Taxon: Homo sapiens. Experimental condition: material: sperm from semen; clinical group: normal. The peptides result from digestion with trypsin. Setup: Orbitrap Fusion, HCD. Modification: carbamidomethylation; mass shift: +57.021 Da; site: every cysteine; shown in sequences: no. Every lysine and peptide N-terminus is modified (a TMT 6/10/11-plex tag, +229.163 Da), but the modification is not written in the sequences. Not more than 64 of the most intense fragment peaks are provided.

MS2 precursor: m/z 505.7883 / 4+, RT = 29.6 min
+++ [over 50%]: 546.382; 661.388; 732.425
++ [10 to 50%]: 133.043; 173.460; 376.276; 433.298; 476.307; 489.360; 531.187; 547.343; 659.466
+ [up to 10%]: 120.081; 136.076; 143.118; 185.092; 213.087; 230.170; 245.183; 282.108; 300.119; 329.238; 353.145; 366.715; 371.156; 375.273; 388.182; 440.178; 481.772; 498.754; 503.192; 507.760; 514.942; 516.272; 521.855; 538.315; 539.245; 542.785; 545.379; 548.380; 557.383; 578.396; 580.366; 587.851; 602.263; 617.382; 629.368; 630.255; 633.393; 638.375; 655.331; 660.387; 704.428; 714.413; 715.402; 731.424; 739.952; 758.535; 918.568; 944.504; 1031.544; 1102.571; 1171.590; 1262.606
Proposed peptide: VFANAPDSACVIGLK
Posterior probability: 0.99
Competing matches: none
Molecular formula: C85[13C]8H152N20[15N]2O25S
Calculated mass: 2019.1229 Da
Precursor mass error: +0.6 ppm
Intensity explained: 75%
Bonds covered: 13 of 14
Protein match: ATP-dependent 6-phosphofructokinase, liver type (PFKL, P17858)
Residues: 699-713
Species: Homo sapiens
Measured neutral mass: 2019.124 Da
Fragment assignments:
120.08  Imm-F
133.04  Imm-C(cam)
185.09  int. PD-CO
213.09  int. PD
230.17  intact tag
245.18  y2²⁺
282.11  int. PDS-H2O
300.12  int. PDS
329.24  b1
371.16  int. APDS
376.28  y1
476.31  b2
489.36  y2
531.19  int. PDSAC
546.38  y3
547.34  b3
630.26  int. PDSACV
633.39  a4
659.47  y4
661.39  b4
704.43  a5
714.41  b5-H2O
715.40  b5-NH3
732.43  b5
758.54  y5
918.57  y6
944.50  b7
1031.54  b8
1102.57  b9
1262.61  b10